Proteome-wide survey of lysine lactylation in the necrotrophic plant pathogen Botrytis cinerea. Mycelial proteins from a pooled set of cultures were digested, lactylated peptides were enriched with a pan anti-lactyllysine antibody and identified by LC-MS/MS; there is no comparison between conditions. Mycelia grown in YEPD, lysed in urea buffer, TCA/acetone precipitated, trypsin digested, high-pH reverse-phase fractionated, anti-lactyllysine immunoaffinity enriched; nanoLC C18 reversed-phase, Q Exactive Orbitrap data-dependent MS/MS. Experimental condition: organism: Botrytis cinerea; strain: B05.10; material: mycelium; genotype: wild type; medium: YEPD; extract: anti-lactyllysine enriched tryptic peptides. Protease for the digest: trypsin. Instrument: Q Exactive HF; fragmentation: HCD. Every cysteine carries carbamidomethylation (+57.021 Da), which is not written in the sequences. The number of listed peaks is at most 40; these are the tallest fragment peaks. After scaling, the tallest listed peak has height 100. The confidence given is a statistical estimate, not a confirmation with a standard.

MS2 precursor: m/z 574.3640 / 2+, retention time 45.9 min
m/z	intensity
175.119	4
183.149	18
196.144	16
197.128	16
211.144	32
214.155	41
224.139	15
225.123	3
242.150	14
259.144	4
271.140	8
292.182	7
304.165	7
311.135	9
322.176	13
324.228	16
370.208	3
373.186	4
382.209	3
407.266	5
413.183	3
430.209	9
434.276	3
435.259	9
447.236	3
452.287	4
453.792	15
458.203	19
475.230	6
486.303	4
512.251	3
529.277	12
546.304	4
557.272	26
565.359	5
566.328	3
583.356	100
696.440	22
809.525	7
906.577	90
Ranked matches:
1) QLPLLPPK[+86.0368]R [85%]
2) none of these [15%]
Molecular formula: C54H94N14O13; Theoretical neutral mass: 1146.7125 Da; Precursor error: +0.8 ppm; Explained intensity: 73%; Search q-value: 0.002; Order not fixed by the main ion series: Q1-L2, P7-K8
Matched peaks:
y1 +R 175.119
y3 +PK[+86.0368] 486.303
y4 +P 583.356
y4^2 292.182
y5 +L 696.440
y6 +L 809.525
y7 +P 906.577
y7^2 453.792
b2 +QL 242.150
b4 +PL 452.287
y4-17 566.328
b2-18 224.139
b2-17 225.123
b3-17 322.176
b4-18 434.276
b4-17 435.259
a2 214.155
precursor-18^2 565.359
internal-LP-28 183.149
internal-LP 211.144
internal-LPL 324.228